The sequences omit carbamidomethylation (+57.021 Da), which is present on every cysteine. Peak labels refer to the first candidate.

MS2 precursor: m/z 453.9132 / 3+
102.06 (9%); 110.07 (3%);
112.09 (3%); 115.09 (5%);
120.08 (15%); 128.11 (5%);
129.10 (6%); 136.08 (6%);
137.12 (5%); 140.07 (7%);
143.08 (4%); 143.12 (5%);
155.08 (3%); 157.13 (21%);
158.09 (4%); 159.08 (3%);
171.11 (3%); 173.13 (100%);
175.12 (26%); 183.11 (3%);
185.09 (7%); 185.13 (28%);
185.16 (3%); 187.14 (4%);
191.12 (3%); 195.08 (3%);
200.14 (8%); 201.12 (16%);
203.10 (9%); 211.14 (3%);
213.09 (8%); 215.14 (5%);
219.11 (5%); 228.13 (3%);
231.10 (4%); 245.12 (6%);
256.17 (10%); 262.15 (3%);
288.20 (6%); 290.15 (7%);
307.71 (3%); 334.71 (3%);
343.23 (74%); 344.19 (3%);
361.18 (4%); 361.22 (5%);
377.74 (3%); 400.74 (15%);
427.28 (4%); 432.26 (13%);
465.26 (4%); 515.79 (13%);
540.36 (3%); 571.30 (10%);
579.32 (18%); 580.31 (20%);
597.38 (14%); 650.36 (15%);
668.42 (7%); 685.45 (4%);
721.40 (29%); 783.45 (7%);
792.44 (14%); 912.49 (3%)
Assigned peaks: y1 (175.12) | y2 (288.20) | y5²⁺ (307.71) | y6 (685.45) | y6²⁺ (343.23) | y7²⁺ (400.74) | y8²⁺ (465.26) | y9²⁺ (515.79) | y9³⁺ (344.19) | y10²⁺ (580.31) | b2 (201.12) | y1-NH3 (158.09) | y3-NH3 (427.28) | y4-NH3 (540.36) | y5-NH3 (597.38) | y6-NH3 (668.42) | y6-NH3²⁺ (334.71) | y7-NH3 (783.45) | y8-NH3 (912.49) | y10-H2O²⁺ (571.30) | b2-H2O (183.11) | a2 (173.13) | internal-GL-CO (143.12) | internal-GL (171.11) | internal-ET-CO (203.10) | internal-ET-H2O (213.09) | internal-ET (231.10) | imm(E) (102.06) | imm(R-NH3) (112.09)
First choice: SLETEN[Deamidated]AGLRLR 99%
Modifications: deamidation on N6
Molecular formula: C56H98N18O21
Theoretical neutral mass: 1358.7154 Da
Precursor error: +1.7 ppm
Matched intensity: 58%
Protein's organism: Homo sapiens
Neutral mass: 1358.718 Da
Stretches of unproven order: S1-L2, G8-R10

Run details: organism=Homo sapiens. Conditions of this sample: material: breast tumour tissue (FFPE) spiked with super-SILAC mix. Digestion: trypsin. Dissociation method: HCD.